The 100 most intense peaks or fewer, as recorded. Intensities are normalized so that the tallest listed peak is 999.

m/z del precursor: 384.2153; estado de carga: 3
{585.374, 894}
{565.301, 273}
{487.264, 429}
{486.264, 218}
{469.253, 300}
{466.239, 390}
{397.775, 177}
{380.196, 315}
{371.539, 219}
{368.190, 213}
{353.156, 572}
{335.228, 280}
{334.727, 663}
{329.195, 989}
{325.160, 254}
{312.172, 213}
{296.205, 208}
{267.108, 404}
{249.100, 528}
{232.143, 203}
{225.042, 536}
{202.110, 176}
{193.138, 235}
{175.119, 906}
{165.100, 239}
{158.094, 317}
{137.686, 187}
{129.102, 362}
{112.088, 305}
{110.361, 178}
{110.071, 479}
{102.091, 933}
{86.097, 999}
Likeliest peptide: SGAHIVVGTPGR
Posterior probability: 0.99
Competing matches: none
Molecular formula: C49H83N17O15
Calculated monoisotopic mass: 1149.6255 Da
Bonds covered: 7 of 11
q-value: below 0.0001
Measured neutral mass: 1149.624 Da
Stretches of unproven order: S1-H4, G8-T9
Labelled peaks: 86.097 is imm L/I, 110.071 is imm H, 112.088 is imm R-17, 158.094 is y(1)-17, 165.100 is y(3)^2, 175.119 is y(1), 232.143 is y(2), 312.172 is y(3)-17, 325.160 is a(4), 329.195 is y(3), 353.156 is b(4), 466.239 is b(5), 469.253 is y(5)-18, 487.264 is y(5), 565.301 is b(6)

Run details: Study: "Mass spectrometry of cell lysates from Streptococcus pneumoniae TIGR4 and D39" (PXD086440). The study's record names Streptococcus pneumoniae TIGR4 and Streptococcus pneumoniae D39. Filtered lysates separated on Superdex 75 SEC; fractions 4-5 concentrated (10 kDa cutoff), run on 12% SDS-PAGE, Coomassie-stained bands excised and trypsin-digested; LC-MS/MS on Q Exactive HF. Sample details: strain: D39; genotype: wild type; material: cell lysate; extract: size-exclusion fractions 4-5, >10 kDa, SDS-PAGE band. Enzyme used for proteolysis: trypsin. Spectra from Q Exactive HF.